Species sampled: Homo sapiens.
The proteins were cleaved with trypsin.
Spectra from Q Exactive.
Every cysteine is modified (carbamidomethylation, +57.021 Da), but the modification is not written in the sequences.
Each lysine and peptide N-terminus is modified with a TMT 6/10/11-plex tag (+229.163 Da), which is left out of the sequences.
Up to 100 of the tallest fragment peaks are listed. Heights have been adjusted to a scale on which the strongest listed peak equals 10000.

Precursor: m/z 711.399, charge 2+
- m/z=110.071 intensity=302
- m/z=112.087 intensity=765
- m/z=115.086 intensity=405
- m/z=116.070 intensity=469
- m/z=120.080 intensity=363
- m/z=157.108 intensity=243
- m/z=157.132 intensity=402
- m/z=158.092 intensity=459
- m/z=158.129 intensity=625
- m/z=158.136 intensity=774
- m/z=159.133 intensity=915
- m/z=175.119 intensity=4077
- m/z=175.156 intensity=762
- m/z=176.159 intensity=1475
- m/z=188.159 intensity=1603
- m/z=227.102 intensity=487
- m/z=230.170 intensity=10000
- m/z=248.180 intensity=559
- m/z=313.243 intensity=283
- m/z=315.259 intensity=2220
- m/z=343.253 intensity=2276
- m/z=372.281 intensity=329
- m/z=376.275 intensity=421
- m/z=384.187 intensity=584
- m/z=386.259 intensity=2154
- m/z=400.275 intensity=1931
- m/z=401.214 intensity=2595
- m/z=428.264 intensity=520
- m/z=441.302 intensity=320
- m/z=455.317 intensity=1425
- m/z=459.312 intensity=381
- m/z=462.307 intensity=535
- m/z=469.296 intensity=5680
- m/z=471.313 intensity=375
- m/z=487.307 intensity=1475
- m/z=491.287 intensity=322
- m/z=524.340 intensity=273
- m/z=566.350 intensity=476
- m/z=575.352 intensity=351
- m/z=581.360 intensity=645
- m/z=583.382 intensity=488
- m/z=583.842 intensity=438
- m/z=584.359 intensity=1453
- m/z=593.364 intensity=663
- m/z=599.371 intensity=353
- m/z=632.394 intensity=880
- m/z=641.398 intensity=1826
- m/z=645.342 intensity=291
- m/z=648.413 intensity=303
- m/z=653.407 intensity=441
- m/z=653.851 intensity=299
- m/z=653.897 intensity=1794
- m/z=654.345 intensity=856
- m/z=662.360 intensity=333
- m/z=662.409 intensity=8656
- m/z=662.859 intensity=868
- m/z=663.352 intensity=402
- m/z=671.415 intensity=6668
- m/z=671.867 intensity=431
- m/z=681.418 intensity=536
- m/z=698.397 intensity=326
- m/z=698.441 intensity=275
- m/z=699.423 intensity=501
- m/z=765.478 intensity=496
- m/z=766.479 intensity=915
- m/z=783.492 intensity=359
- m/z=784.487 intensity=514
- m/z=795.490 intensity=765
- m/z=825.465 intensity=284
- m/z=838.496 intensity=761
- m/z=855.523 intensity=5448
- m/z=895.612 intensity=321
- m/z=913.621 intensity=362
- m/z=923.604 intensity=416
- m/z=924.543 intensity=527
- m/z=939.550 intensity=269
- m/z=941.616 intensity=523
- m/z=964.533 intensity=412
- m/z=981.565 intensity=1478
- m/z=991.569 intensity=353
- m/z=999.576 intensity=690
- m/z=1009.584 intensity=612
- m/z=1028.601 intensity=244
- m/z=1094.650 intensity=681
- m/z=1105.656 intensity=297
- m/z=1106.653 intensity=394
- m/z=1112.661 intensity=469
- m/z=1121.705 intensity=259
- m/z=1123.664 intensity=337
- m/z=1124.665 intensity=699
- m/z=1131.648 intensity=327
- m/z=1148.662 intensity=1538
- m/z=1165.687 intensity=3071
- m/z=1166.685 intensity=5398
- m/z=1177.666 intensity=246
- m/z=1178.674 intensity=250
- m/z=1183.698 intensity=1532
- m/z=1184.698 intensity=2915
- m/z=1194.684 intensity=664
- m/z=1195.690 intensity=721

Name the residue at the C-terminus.
The residue is arginine (R).

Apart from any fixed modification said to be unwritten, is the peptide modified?
Yes. The peptide carries the following: phosphorylation on S3.

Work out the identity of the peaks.
175.119,y1
401.214,y3
855.523,y5
428.264,y5²⁺
343.253,b1
400.275,b2
157.108,y1-H2O
158.092,y1-NH3
384.187,y3-NH3
838.496,y5-NH3
924.543,y6-H3PO4
981.565,y7-H3PO4
491.287,y7-H3PO4²⁺
469.296,b3-H3PO4
566.350,b4-H3PO4
923.604,b5-H3PO4
462.307,b5-H3PO4²⁺
575.352,b7-H3PO4²⁺
315.259,a1
372.281,a2
662.409,p-H3PO4²⁺
584.359,int. KPE
112.087,immonium R-NH3
230.170,tag ion

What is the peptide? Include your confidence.
LGS(ph)PKPER
Conf.: 99%
Runners-up: none found